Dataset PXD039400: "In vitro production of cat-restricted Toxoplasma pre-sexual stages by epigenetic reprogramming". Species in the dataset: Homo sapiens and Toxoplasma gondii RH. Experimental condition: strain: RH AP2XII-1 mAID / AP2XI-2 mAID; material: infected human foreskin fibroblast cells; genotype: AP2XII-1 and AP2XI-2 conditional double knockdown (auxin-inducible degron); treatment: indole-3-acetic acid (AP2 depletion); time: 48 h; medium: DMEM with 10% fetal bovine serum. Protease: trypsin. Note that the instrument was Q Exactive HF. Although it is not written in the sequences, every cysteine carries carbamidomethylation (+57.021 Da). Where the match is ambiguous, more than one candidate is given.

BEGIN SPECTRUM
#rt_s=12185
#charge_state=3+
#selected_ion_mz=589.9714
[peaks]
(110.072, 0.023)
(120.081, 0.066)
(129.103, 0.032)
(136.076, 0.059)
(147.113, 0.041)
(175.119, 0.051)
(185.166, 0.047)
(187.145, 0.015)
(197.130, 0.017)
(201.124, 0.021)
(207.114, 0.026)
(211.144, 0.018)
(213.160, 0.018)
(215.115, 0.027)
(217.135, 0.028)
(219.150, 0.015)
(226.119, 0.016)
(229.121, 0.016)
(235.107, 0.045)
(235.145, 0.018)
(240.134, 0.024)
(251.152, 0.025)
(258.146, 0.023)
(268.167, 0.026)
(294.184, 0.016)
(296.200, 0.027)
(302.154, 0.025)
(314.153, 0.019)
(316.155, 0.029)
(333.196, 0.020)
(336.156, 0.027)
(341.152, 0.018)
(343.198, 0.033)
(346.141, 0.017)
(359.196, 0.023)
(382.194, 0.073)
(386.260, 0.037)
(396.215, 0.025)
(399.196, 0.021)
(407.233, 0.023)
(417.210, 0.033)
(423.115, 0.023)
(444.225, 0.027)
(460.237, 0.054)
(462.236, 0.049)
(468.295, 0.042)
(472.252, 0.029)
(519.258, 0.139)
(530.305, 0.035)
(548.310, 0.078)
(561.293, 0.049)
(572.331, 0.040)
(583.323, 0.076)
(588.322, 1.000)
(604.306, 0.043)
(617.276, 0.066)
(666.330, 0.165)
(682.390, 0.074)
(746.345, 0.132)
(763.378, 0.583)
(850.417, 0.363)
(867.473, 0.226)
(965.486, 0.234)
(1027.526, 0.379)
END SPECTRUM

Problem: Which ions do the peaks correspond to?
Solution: 147.113 is y1, 462.236 is y3, 519.258 is y4, 666.330 is y5, 763.378 is y6, 382.194 is y6(2+), 850.417 is y7, 213.160 is b2, 548.310 is b5, 129.103 is y1-H2O, 258.146 is y2-H2O, 444.225 is y3-H2O, 296.200 is b3-H2O, 530.305 is b5-H2O, 185.166 is a2, 302.154 is internal PFG, 336.156 is internal TAY, 617.276 is internal PFGWE, 120.081 is imm F, 136.076 is imm Y

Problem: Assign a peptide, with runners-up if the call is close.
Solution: VLTAYVEAASPFGWEK - firm
Likely co-fragmented peptide: AQSDLAQALNAVDAHLK/3 at m/z 588.98, with 468.295 is y4, 583.323 is y5, 682.390 is y6, 867.473 is y8